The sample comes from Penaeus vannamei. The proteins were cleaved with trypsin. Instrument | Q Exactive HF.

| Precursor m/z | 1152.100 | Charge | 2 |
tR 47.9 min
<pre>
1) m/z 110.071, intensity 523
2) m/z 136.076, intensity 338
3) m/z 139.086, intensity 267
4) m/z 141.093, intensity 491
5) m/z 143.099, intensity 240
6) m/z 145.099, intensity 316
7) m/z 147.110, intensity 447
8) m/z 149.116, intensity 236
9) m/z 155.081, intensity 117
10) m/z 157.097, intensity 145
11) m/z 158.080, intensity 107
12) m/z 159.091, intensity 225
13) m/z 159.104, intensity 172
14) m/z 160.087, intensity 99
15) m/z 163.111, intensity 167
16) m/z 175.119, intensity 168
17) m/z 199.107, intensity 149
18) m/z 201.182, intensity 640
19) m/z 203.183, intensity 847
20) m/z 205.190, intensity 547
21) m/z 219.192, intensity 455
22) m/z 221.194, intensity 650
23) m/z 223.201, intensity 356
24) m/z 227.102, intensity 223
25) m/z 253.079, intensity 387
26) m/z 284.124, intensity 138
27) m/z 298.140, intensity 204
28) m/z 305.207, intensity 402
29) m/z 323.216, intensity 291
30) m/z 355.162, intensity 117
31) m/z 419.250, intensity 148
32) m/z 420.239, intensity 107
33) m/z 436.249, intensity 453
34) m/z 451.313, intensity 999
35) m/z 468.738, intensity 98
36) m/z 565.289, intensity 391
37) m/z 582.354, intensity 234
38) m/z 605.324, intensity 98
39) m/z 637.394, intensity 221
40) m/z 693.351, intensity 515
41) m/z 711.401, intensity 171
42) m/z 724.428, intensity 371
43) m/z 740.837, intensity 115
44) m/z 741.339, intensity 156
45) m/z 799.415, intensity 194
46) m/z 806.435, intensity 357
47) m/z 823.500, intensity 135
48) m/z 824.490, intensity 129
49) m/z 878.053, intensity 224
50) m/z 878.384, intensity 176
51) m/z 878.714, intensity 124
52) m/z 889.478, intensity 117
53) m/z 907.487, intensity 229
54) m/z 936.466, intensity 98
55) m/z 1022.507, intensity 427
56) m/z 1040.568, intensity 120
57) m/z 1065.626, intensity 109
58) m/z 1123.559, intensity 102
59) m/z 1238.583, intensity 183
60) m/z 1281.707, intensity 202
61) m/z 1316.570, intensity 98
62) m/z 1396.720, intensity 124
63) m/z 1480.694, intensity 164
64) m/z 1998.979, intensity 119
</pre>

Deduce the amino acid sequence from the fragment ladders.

The precursor ion (m/z 1152.100, charge 2+) has a neutral mass of 2302.185 Da.

The y ladder begins at 19.018 (water plus a proton) and is read from the C-terminus:
y1 451.313: +432.295 = K(+304.21)
y2 637.394: +186.081 = W
y3 724.428: +87.034 = S
y4 823.500: +99.072 = V
y6 1065.626: +242.126 = possibly E + L/I
y8 1281.707: +216.081 = possibly D + T, or E + S
y9 1396.720: +115.013 = tentatively D
MH+ minus the last y ion: 906.47 = residues left unassigned

b series read N-terminus first; origin at a proton (1.007):
b1 436.249: +435.242 = M with the terminal +304.21
b2 565.289: +129.040 = E
b3 693.351: +128.062 = Q
b4 806.435: +113.084 = L/I
b5 907.487: +101.052 = T
b6 1022.507: +115.020 = tentatively D
b7 1123.559: +101.052 = T
b8 1238.583: +115.024 = D
b10 1480.694: +242.111 = possibly E + L/I, or N + Q

Together the steps give [iTRAQ8plex]-MEQLT<gap 115.020>TD<gap 242.111>VSWK[iTRAQ8plex], with each open stretch written as its mass. Mass does not tell L from I, so L stands for either.

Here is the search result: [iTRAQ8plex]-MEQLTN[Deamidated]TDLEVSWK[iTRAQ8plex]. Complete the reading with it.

N[Deamidated] weighs 115.027, for the gap of 115.020.
LE weighs 242.127, for the gap of 242.111.
Calculated mass 2302.198 Da; observed 2302.185 Da.

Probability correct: 0.99
Labelled peaks: immonium W at 159.091, b1 at 436.249, y1 at 451.313, b2 at 565.289, y2 at 637.394, b3 at 693.351, y3 at 724.428, b4 at 806.435, y4 at 823.500, b5-H2O at 889.478, b5 at 907.487, b6 at 1022.507, y6 at 1065.626, b7 at 1123.559, b8 at 1238.583, y8 at 1281.707, y9 at 1396.720, b10 at 1480.694